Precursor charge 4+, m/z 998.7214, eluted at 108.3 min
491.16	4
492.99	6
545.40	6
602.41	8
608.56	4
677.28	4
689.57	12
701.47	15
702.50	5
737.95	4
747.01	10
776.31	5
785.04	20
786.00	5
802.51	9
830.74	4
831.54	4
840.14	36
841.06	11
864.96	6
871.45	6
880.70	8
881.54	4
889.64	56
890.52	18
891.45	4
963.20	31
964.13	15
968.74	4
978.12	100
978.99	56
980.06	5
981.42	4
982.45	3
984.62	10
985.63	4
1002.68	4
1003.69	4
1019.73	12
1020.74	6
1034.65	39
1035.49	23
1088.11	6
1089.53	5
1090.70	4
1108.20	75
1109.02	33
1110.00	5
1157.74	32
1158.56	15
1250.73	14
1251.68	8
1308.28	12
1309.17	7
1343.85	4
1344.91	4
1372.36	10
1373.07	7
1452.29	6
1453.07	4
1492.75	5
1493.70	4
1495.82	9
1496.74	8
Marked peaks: 785.04 y12²⁺ | 864.96 y13²⁺ +C(cam) | 978.12 y15²⁺ +PE | 1034.65 y16²⁺ +I | 1108.20 y17²⁺ +F | 1157.74 y18²⁺ +V | 1250.73 y19²⁺ +W | 1308.28 y20²⁺ +D | 1343.85 y21²⁺ +A | 1372.36 y22²⁺ +G | 1452.29 y23²⁺ +C(cam) | 1495.82 y24²⁺ +S | 602.41 b3 +(tmtpro)-LAL | 701.47 b4 +V | 802.51 b5 +T | 889.64 b6 +S | 1002.68 b7 +L | 1089.53 b8 +S | 689.57 b11²⁺ +C(cam)GA | 1492.75 b12 +D | 747.01 b12²⁺ | 840.14 b13²⁺ +W | 963.20 b15²⁺ +VF | 1019.73 b16²⁺ +I | 871.45 b6-H2O | 984.62 b7-H2O | 702.50 b4 13C | 890.52 b6 13C | 985.63 b7-H2O 13C | 1090.70 b8 13C | 1493.70 b12 13C
Potential peptides:
1) (tmtpro)-LALVTSLSC(cam)GADWVFIPEC(cam)PPDDDWEEHLC(cam)R (prob. 0.99)
Formula: C170[13C]7H264N42[15N]2O55S3; Intensity explained: 67%; Cleavages seen: 16 of 30; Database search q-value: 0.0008; Species: Homo sapiens; Specificity: one end was not made by the enzyme

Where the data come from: Material from Homo sapiens was analysed. Experimental condition: material: retina (macular punch inferior to fovea); mixed in multiplex: post-mortem interval 12 h and 18 h, 7 donors; fraction: high pH fraction 30% acetonitrile. enzyme=trypsin. Setup: Orbitrap Eclipse, CID. Fragments were measured at unit resolution, so match them within 0.5 m/z.